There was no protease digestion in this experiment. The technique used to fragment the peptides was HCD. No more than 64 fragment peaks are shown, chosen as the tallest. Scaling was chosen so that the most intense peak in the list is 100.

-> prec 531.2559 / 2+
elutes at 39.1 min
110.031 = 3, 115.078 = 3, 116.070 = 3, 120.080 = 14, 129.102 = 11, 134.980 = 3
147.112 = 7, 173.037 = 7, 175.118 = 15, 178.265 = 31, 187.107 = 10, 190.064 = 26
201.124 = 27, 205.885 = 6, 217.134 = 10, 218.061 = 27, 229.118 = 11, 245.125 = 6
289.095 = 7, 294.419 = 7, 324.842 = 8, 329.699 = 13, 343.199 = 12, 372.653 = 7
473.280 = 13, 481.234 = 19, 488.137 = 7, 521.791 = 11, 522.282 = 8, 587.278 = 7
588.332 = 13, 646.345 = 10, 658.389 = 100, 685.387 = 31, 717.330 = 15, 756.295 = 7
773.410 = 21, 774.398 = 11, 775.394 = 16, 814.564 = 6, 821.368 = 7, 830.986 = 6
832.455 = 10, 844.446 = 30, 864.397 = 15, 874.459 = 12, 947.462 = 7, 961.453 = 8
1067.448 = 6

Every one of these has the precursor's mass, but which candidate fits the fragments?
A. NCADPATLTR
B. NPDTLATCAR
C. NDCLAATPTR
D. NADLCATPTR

Option A, NCADPATLTR. Matched ions (b and y): 8 for A, 2 for B, 2 for C and 2 for D.

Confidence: 0.99
Peak labels:
mz,ion
175.118,y1
190.064,a2
218.061,b2
289.095,b3
329.699,y6^2
473.280,y4-NH3
658.389,y6
773.410,y7
844.446,y8
947.462,y9